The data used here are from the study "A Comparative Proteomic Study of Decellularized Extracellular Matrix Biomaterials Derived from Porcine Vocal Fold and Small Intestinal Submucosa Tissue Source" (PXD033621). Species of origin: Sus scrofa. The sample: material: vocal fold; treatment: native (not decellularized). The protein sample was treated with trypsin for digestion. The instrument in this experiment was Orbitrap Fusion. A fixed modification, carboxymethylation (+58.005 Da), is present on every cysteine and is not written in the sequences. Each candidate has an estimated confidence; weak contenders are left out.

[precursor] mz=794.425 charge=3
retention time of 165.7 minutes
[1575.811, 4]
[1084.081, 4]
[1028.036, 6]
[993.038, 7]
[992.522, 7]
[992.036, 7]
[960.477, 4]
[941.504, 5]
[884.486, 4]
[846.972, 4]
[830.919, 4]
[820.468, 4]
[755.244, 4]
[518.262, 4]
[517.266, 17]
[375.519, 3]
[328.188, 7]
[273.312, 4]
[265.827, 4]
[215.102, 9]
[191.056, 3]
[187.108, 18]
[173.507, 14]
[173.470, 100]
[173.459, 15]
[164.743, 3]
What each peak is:
517.266,y5
941.504,y17++
992.036,y18++
1084.081,y20++
215.102,b2
328.188,b3
884.486,b9
846.972,y15-NH3++
187.108,a2
Peptide matches:
* DVLATN[+0.9840]GVIHFIDELLIPDSAK, probability 0.50
* other, probability 0.50
Precursor neutral mass: 2380.253 Da